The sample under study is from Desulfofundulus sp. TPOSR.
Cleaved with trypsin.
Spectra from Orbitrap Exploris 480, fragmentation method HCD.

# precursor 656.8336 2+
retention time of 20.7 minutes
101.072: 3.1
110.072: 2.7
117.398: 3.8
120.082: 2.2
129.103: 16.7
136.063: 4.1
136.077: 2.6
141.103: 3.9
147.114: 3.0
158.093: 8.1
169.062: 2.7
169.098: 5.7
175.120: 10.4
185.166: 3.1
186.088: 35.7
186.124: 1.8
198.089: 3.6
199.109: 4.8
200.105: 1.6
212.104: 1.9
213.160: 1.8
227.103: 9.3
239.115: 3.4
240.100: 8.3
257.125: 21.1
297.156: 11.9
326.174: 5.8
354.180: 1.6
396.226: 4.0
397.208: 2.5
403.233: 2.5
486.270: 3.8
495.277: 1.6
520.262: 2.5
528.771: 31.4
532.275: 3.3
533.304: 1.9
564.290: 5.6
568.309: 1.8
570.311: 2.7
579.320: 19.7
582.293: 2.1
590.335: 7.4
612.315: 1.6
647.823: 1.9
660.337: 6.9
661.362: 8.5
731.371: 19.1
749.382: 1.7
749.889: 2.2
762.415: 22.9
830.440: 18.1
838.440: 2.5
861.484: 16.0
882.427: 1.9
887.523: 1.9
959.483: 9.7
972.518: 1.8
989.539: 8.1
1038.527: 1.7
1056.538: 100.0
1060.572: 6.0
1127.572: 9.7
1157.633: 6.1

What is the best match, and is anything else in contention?
NAAPEVAQELDR
Estimated confidence: 99%

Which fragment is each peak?
ion	m/z
y9	1056.538
b2	186.088
y9^2	528.771
b3	257.125
y6	731.371
y7	830.440
y1	175.120
y10	1127.572
y8	959.483
internal PE	227.103
b3-NH3	240.100
a2	158.093
y5	660.337
internal PEV	326.174
internal AP	169.098
y10^2	564.290
internal PE-CO	199.109
internal AP-CO	141.103
b3-H2O	239.115
y4	532.275
immonium Q	101.072
b2-NH3	169.062
y3	403.233
y9-NH3^2	520.262
internal APEV	397.208
b6	582.293
prec-H2O^2	647.823
y9-H2O	1038.527
internal AQ	200.105
b4	354.180